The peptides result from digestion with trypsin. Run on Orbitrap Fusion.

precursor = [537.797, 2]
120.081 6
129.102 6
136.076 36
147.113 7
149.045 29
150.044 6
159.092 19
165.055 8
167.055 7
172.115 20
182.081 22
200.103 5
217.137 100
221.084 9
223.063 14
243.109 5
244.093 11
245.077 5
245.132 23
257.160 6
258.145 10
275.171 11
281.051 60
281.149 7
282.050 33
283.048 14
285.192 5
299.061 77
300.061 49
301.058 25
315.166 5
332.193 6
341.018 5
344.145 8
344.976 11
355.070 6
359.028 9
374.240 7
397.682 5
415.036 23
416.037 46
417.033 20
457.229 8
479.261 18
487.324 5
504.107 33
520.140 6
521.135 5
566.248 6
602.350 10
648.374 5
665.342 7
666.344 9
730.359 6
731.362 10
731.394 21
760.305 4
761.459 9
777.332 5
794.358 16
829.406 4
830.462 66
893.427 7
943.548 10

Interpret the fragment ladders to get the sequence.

The precursor appears at m/z 537.797 with charge 2+; its neutral mass is 1073.579 Da.

The y ions, taken from the C-terminus, build up from water plus a proton (19.018):
y1 147.113: +128.095 = K
y2 275.171: +128.058 = Q
y3 374.240: +99.069 = V
y4 487.324: +113.084 = L/I
y5 602.350: +115.026 = D
y6 731.394: +129.044 = E
y7 830.462: +99.068 = V
y8 943.548: +113.086 = L/I
Intact peptide (MH+) less the final y ion: 131.04 = M

Matched to MIVEDLVQK, 1073.579 Da calc. The ladders do not distinguish L from I.

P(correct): 0.99
Peak identities:
129.102 → y(1)-H2O
147.113 → y(1)
217.137 → a(2)
245.132 → b(2)
257.160 → y(2)-H2O
258.145 → y(2)-NH3
275.171 → y(2)
344.145 → int(VED)
374.240 → y(3)
457.229 → int(IVED)
487.324 → y(4)
602.350 → y(5)
731.394 → y(6)
830.462 → y(7)
943.548 → y(8)